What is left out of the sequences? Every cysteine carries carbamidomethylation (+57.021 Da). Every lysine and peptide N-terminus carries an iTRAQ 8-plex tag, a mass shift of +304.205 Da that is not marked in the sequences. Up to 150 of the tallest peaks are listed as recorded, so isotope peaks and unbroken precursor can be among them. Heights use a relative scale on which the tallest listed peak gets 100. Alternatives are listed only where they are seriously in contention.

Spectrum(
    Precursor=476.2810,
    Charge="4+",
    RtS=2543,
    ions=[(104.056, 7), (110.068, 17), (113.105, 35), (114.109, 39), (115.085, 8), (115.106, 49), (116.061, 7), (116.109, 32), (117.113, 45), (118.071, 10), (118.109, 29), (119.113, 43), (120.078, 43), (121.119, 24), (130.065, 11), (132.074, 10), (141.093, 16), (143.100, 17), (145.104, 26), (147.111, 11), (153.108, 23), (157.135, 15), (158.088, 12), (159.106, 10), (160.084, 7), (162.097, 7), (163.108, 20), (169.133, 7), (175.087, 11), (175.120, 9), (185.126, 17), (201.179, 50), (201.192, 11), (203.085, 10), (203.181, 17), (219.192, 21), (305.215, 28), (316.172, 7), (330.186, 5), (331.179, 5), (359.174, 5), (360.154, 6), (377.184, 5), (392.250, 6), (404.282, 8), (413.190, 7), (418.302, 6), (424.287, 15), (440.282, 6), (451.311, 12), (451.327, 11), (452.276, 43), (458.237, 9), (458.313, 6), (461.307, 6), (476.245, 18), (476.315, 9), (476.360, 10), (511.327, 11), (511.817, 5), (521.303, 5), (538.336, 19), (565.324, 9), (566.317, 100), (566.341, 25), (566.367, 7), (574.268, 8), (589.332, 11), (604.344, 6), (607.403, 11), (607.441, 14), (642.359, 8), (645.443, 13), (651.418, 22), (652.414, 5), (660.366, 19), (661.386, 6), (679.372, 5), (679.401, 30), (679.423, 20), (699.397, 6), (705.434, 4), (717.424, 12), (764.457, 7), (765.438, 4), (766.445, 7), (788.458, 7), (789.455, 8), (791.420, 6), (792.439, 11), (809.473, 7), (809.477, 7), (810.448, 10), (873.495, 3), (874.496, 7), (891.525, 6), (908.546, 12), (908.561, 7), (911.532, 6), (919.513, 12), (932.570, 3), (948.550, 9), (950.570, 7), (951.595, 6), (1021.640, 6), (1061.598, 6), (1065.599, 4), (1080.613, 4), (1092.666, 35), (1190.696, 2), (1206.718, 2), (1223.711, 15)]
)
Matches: {"FNLMAIVSDRK": "98%"}
Formula: C71[13C]14H144N22[15N]2O22S | Calculated mass: 1901.1018 Da | Precursor mass error: -3.6 ppm | Intensity explained: 45% | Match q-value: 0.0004 | Protein: Ubiquitin carboxyl-terminal hydrolase isozyme L5 (Uchl5, Q9WUP7) | Neutral mass: 1901.095 Da | Residues whose order the peaks leave open: S8-R10
Interpreted peaks: 113.105 is tag reporter | 114.109 is tag reporter | 115.106 is tag reporter | 116.109 is tag reporter | 117.113 is tag reporter | 118.109 is tag reporter | 119.113 is tag reporter | 121.119 is tag reporter | 305.215 is tag ion | 359.174 is internal NLM | 424.287 is a_1 | 451.311 is y_1 | 452.276 is b_1 | 458.237 is internal VSDR | 511.327 is y_6 2+ | 538.336 is a_2 | 566.317 is b_2 | 651.418 is a_3 | 661.386 is b_3-H2O | 679.401 is b_3 | 705.434 is y_3-NH3 | 792.439 is b_4-H2O | 809.477 is y_4 | 810.448 is b_4 | 891.525 is y_5-NH3 | 908.546 is y_5 | 1021.640 is y_6 | 1092.666 is y_7 | 1223.711 is y_8

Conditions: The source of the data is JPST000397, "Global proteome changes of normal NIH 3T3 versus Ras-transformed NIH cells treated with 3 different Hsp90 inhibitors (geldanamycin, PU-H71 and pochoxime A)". The biological material was derived from Mus musculus. Experimental condition: material: cultured fibroblast cells; time: 24 h treatment; medium: DMEM with 10% fetal bovine serum; mixed in run: normal NIH-3T3 and Ras-transformed NIH-3T3 cells treated with vehicle (DMSO), geldanamycin, PU-H71 or pochoxime A. The digest was prepared with trypsin. Data were collected on TripleTOF 5600.